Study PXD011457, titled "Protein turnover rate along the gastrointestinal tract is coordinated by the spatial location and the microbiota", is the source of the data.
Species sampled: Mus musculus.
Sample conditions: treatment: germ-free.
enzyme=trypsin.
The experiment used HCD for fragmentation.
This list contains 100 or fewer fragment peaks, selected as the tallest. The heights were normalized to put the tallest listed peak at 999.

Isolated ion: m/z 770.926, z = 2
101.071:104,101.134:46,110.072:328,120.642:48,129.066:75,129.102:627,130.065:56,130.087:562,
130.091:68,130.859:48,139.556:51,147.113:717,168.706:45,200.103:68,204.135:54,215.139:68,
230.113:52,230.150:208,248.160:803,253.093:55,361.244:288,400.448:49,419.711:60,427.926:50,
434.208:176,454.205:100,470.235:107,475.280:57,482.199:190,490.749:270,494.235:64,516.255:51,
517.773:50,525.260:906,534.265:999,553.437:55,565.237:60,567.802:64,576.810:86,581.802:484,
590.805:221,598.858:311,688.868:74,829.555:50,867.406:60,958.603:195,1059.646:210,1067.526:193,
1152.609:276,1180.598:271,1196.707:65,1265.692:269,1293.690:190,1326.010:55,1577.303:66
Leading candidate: GATDHTQRLSIITK
Match probability: 0.99
Also possible: n/a
Mods: none; Chemical formula: C65H113N21O22; Theoretical neutral mass: 1539.8369 Da; Bond coverage: 11 of 13; From protein: Cytoplasmic dynein 1 heavy chain 1 (Dync1h1, Q9JHU4); Order not fixed by the main ion series: G1-A2, Q7-R8
Peak identities: a(2)+ 101.07 | Imm-H 110.07 | b(2)+ 129.07 | y(1)-H2O+ 129.10 | y(1)-NH3+ 130.09 | y(1)+ 147.11 | internal IT 215.14 | b(3)+ 230.11 | y(2)-H2O+ 230.15 | y(2)+ 248.16 | internal DH 253.09 | y(3)+ 361.24 | b(8)++ 434.21 | a(5)+ 454.21 | b(5)+ 482.20 | b(9)++ 490.75 | b(10)-H2O++ 525.26 | b(10)++ 534.27 | b(6)-H2O+ 565.24 | b(11)-H2O++ 581.80 | b(11)++ 590.81 | y(10)++ 598.86 | b(13)-H2O++ 688.87 | b(8)+ 867.41 | y(8)+ 958.60 | y(9)+ 1059.65 | b(10)+ 1067.53 | a(11)+ 1152.61 | b(11)+ 1180.60 | y(10)+ 1196.71 | a(12)+ 1265.69 | b(12)+ 1293.69